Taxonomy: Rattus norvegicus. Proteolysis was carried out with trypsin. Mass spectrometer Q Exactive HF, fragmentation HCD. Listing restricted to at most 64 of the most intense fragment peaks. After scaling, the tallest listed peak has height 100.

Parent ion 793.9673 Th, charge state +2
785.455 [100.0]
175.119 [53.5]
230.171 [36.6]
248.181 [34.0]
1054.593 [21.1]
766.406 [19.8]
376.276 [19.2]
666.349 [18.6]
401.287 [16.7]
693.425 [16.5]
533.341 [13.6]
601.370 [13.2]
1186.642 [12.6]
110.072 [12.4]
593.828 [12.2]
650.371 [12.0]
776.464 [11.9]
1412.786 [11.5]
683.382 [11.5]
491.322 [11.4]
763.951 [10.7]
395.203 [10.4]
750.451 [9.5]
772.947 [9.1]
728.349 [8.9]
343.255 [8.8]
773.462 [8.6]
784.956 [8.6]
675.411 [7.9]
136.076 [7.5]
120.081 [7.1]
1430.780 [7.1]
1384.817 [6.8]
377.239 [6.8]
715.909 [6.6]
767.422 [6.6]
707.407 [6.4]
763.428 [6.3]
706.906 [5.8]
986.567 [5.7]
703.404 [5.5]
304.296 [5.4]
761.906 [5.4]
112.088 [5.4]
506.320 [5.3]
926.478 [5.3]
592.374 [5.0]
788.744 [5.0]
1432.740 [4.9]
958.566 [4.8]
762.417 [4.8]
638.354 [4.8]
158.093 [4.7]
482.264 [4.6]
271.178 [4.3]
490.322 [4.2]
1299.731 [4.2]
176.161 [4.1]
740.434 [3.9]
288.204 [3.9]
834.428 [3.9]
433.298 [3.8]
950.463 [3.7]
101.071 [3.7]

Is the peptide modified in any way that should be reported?
Yes, the peptide bears a TMT 6/10/11-plex tag on the N-terminus.

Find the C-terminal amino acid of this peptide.
R = arginine.

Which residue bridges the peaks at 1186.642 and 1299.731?
The spacing of 113.089 matches leucine or isoleucine (L/I), whose residue mass is 113.084.

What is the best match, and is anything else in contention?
{"[TMT6plex]-FRPLNEAEILR": "99%"}

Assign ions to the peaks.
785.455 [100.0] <precursor-NH3²⁺>
175.119 [53.5] <y(1)>
230.171 [36.6] <cleaved tag>
248.181 [34.0] <unknown>
1054.593 [21.1] <y(9)>
766.406 [19.8] <unknown>
376.276 [19.2] <unknown>
666.349 [18.6] <unknown>
401.287 [16.7] <y(3)>
693.425 [16.5] <unknown>
533.341 [13.6] <b(2)>
601.370 [13.2] <y(5)>
1186.642 [12.6] <b(8)>
110.072 [12.4] <unknown>
593.828 [12.2] <b(8)²⁺>
650.371 [12.0] <b(9)²⁺>
776.464 [11.9] <unknown>
1412.786 [11.5] <unknown>
683.382 [11.5] <unknown>
491.322 [11.4] <unknown>
763.951 [10.7] <unknown>
395.203 [10.4] <unknown>
750.451 [9.5] <unknown>
772.947 [9.1] <unknown>
728.349 [8.9] <unknown>
343.255 [8.8] <unknown>
773.462 [8.6] <unknown>
784.956 [8.6] <precursor-H2O²⁺>
675.411 [7.9] <unknown>
136.076 [7.5] <unknown>
120.081 [7.1] <imm F>
1430.780 [7.1] <unknown>
1384.817 [6.8] <unknown>
377.239 [6.8] <b(1)>
715.909 [6.6] <unknown>
767.422 [6.6] <unknown>
707.407 [6.4] <b(10)²⁺ M+1>
763.428 [6.3] <unknown>
706.906 [5.8] <b(10)²⁺>
986.567 [5.7] <b(6)>
703.404 [5.5] <unknown>
304.296 [5.4] <unknown>
761.906 [5.4] <unknown>
112.088 [5.4] <imm R-NH3>
506.320 [5.3] <unknown>
926.478 [5.3] <unknown>
592.374 [5.0] <unknown>
788.744 [5.0] <unknown>
1432.740 [4.9] <unknown>
958.566 [4.8] <a(6)>
762.417 [4.8] <unknown>
638.354 [4.8] <unknown>
158.093 [4.7] <y(1)-NH3>
482.264 [4.6] <unknown>
271.178 [4.3] <y(2)-NH3>
490.322 [4.2] <unknown>
1299.731 [4.2] <b(9)>
176.161 [4.1] <unknown>
740.434 [3.9] <unknown>
288.204 [3.9] <y(2)>
834.428 [3.9] <unknown>
433.298 [3.8] <unknown>
950.463 [3.7] <unknown>
101.071 [3.7] <unknown>